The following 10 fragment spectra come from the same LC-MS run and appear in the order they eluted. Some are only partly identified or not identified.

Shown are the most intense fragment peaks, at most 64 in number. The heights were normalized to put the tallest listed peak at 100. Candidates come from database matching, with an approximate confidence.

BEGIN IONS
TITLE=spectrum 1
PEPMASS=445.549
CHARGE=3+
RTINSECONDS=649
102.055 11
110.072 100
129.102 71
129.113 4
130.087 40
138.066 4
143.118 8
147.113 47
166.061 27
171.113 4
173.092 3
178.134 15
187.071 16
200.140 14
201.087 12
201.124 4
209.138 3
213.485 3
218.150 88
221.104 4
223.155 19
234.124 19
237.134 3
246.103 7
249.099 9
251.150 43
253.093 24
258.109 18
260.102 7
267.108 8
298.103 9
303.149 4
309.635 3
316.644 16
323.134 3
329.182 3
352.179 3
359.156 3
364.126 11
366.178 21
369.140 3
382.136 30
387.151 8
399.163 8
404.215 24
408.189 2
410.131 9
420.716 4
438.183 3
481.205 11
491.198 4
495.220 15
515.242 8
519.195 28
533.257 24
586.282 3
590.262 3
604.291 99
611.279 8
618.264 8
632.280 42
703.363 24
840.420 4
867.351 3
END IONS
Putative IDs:
- LHDEHVAEGEAK | 99%
Ions assigned: 102.055 -> immonium E | 110.072 -> immonium H | 129.102 -> y1-18 | 130.087 -> y1-17 | 143.118 -> internal VA-28 | 147.113 -> y1 | 171.113 -> internal VA | 173.092 -> internal AE-28 | 187.071 -> internal EG | 200.140 -> y2-18 | 201.087 -> internal AE | 201.124 -> y2-17 | 209.138 -> internal HV-28 | 218.150 -> y2 | 223.155 -> a2 | 237.134 -> internal HV | 249.099 -> internal EH-18 | 251.150 -> b2 | 253.093 -> internal HD | 258.109 -> internal AEG | 267.108 -> internal EH | 316.644 -> b5(2+) | 329.182 -> y3-18 | 364.126 -> internal HDE-18 | 366.178 -> b3 | 382.136 -> internal HDE | 387.151 -> internal AEGE | 404.215 -> y4 | 420.716 -> y8(2+) | 481.205 -> internal DEHV | 495.220 -> b4 | 515.242 -> y5-18 | 519.195 -> internal HDEH | 533.257 -> y5 | 586.282 -> y6-18 | 604.291 -> y6 | 611.279 -> y11(2+) | 632.280 -> b5 | 703.363 -> y7 | 840.420 -> y8

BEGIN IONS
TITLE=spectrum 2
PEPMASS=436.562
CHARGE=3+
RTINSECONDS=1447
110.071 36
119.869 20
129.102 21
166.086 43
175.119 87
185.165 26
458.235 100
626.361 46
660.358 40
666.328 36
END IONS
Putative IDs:
- AAIHSGELAPGER | 90%
Ions assigned: 110.071 -> immonium H | 175.119 -> y1 | 458.235 -> y4 | 666.328 -> b7

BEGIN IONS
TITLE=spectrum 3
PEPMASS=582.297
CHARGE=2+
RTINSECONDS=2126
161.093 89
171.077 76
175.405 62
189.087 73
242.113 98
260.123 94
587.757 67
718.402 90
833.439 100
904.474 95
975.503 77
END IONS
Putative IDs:
- STAADETVLTR | 90%
Ions assigned: 161.093 -> a2 | 171.077 -> b2-18 | 189.087 -> b2 | 242.113 -> b3-18 | 260.123 -> b3 | 718.402 -> y6 | 833.439 -> y7 | 904.474 -> y8 | 975.503 -> y9

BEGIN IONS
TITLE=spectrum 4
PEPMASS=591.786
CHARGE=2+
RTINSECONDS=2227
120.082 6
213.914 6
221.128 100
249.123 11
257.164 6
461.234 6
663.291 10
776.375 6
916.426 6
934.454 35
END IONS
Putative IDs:
- TFGTLSDGEQK | 90%
Ions assigned: 120.082 -> immonium F | 221.128 -> a2 | 249.123 -> b2 | 461.234 -> y4 | 663.291 -> y6 | 776.375 -> y7 | 916.426 -> y9-18 | 934.454 -> y9

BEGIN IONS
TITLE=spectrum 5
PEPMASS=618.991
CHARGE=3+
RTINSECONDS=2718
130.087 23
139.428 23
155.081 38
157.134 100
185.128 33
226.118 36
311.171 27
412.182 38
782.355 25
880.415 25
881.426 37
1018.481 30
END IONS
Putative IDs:
- IAPGAADKIDEIRDGADK | 60%
- other | 40%
Ions assigned: 130.087 -> y1-17 | 155.081 -> internal PG | 157.134 -> a2 | 185.128 -> b2 | 226.118 -> internal APG | 412.182 -> internal PGAAD | 1018.481 -> y9

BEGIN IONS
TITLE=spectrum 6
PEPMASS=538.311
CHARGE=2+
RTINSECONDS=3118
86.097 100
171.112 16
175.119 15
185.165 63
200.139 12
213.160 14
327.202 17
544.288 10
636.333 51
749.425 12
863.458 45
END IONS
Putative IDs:
- IVNISSISSR | 90%
Ions assigned: 86.097 -> immonium L/I | 175.119 -> y1 | 185.165 -> a2 | 213.160 -> b2 | 327.202 -> b3 | 636.333 -> y6 | 863.458 -> y8

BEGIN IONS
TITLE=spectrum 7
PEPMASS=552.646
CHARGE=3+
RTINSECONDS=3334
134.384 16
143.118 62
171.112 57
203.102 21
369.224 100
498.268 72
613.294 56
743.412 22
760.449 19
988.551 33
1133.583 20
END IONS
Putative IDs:
- VAPVRPPVNLDEPPR | 90%
Ions assigned: 143.118 -> a2 | 171.112 -> b2 | 369.224 -> y3 | 498.268 -> y4 | 613.294 -> y5 | 743.412 -> y13(2+)

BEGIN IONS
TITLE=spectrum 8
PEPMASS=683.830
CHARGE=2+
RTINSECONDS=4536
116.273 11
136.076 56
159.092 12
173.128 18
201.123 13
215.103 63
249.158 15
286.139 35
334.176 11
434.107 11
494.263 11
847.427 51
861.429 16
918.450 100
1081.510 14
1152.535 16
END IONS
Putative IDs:
- VDAYGSLEDLER | 90%
Ions assigned: 136.076 -> immonium Y | 173.128 -> internal SL-28 | 201.123 -> internal SL | 215.103 -> b2 | 286.139 -> b3 | 861.429 -> y7 | 918.450 -> y8 | 1081.510 -> y9

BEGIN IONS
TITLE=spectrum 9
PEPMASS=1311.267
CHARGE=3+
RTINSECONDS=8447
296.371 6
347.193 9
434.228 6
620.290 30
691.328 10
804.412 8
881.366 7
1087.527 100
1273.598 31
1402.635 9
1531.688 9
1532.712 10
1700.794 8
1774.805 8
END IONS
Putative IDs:
- SGTTGNFTDYLAQTAGDVWTAGSVEEWPADLAGESAEK | 90%
Ions assigned: 347.193 -> y3 | 434.228 -> y4 | 620.290 -> y6 | 691.328 -> y7 | 804.412 -> y8 | 881.366 -> b9 | 1087.527 -> y11 | 1273.598 -> y12 | 1531.688 -> y14 | 1774.805 -> y17

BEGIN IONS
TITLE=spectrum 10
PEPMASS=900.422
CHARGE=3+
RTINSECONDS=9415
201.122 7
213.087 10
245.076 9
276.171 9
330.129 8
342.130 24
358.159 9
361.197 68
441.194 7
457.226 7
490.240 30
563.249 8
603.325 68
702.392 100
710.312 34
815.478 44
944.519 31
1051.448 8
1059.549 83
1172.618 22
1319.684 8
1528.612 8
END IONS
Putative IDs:
- FKDGFDPDEVDDFLDEIVIEWR | 99%
Ions assigned: 213.087 -> internal DP | 245.076 -> internal DE | 276.171 -> b2 | 330.129 -> internal VDD | 342.130 -> internal PDE | 358.159 -> internal LDE | 361.197 -> y2 | 457.226 -> internal DEIV | 490.240 -> y3 | 603.325 -> y4 | 702.392 -> y5 | 710.312 -> b6 | 815.478 -> y6 | 944.519 -> y7 | 1051.448 -> b9 | 1059.549 -> y8 | 1172.618 -> y9 | 1319.684 -> y10

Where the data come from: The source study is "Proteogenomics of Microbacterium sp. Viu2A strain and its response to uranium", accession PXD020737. organism=Microbacterium sp. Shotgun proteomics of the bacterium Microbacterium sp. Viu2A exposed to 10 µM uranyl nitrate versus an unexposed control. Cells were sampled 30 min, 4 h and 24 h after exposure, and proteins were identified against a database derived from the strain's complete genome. Protease used: trypsin. The spectra were recorded on Q Exactive HF.